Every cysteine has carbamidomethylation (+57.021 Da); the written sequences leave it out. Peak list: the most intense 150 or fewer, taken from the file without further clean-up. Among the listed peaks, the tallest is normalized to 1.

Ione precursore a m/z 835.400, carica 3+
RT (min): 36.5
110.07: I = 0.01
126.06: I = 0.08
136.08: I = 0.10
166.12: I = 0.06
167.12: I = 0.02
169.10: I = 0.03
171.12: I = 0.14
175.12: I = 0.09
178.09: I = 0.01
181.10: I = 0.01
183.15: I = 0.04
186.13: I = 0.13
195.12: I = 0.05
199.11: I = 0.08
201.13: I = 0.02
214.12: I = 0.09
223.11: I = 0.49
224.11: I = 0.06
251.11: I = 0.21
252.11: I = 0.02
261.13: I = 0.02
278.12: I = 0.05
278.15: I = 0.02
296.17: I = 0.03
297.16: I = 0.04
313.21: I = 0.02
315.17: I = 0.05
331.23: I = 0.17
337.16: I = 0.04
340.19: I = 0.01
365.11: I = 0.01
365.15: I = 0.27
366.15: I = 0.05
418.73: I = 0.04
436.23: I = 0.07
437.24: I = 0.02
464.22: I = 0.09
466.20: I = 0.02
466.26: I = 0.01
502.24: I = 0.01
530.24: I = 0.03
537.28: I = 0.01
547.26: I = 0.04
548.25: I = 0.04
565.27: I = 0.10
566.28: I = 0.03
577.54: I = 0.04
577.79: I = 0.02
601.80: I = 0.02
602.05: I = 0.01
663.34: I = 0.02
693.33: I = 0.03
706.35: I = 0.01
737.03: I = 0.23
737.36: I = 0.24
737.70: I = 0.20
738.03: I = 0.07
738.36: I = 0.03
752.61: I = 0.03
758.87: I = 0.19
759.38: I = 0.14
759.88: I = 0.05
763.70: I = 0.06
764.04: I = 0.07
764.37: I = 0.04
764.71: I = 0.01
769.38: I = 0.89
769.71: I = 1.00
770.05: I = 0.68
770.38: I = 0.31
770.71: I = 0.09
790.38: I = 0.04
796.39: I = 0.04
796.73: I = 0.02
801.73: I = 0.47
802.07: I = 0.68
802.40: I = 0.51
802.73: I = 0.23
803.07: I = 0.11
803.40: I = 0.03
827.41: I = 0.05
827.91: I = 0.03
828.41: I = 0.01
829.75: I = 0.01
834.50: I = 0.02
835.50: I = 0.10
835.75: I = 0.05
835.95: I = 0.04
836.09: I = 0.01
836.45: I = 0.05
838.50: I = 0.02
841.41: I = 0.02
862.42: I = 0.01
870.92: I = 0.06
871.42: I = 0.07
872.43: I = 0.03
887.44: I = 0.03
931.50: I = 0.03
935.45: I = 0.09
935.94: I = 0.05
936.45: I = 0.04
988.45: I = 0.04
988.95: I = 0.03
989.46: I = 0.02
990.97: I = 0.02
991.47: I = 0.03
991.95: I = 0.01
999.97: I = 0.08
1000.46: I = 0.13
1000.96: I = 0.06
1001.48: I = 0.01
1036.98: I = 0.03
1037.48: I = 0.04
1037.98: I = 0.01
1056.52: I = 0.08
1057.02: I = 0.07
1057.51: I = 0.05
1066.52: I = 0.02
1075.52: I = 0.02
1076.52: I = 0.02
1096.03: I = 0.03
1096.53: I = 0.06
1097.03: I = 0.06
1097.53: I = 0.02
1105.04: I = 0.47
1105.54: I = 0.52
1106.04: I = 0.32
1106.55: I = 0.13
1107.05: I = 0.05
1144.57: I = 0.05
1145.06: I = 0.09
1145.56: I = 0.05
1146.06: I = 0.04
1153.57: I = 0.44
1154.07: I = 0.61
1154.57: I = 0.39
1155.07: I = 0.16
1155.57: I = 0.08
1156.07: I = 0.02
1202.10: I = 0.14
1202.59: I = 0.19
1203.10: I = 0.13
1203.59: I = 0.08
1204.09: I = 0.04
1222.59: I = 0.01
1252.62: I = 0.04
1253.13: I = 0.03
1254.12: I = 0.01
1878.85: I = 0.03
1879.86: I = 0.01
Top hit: TPPPIEESHPYYQEIYNDRR (90%)
Elemental formula: C112H162N30O36
Bond coverage: 11 of 19
Source protein: Bisphosphoglycerate mutase (BPGM, P07738)
Protein's organism: Homo sapiens
Precursor neutral mass: 2503.178 Da
Order taken from the database: P4-I5, P10-E14, I15-D18
Peak annotations:
y1 175.12
y2 331.23
y2++ 166.12
y6++ 418.73
y11++ 758.87
y12++ 827.41
y13++ 870.92
y14++ 935.45
y15++ 999.97
y17++ 1105.04
y17+++ 737.03
y18++ 1153.57
y18+++ 769.38
y19++ 1202.10
y19+++ 801.73
b2 199.11
b3 296.17
y2-H2O 313.21
y15-H2O++ 990.97
y17-H2O++ 1096.03
y17-NH3++ 1096.53
y18-H2O++ 1144.57
b2-H2O 181.10
b3-H2O 278.15
a2 171.12
precursor++ 1252.62
int(PIE) 340.19
int(PPPIEE) 663.34
int(PIEESH) 693.33
immonium H 110.07
immonium Y 136.08
y17+++ M+1 737.36
y17+++ M+2 737.70
y17+++ M+3 738.03
y11++ M+1 759.38
y11++ M+2 759.88
y18+++ M+1 769.71
y18+++ M+2 770.05
y18+++ M+3 770.38
y19+++ M+1 802.07
y19+++ M+2 802.40
y19+++ M+3 802.73
y12++ M+1 827.91
y12++ M+2 828.41
y13++ M+1 871.42
y15-H2O++ M+1 991.47
y15++ M+1 1000.46
y15++ M+2 1000.96
y17-NH3++ M+1 1097.03
y17-NH3++ M+2 1097.53
y17++ M+1 1105.54
y17++ M+2 1106.04
y17++ M+3 1106.55
y18-H2O++ M+1 1145.06
y18-H2O++ M+2 1145.56
y18-H2O++ M+3 1146.06
y18++ M+1 1154.07
y18++ M+2 1154.57
y18++ M+3 1155.07
y19++ M+1 1202.59
y19++ M+2 1203.10
y19++ M+3 1203.59
precursor++ M+1 1253.13

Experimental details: The sample was taken from Homo sapiens. Fragmentation technique: HCD.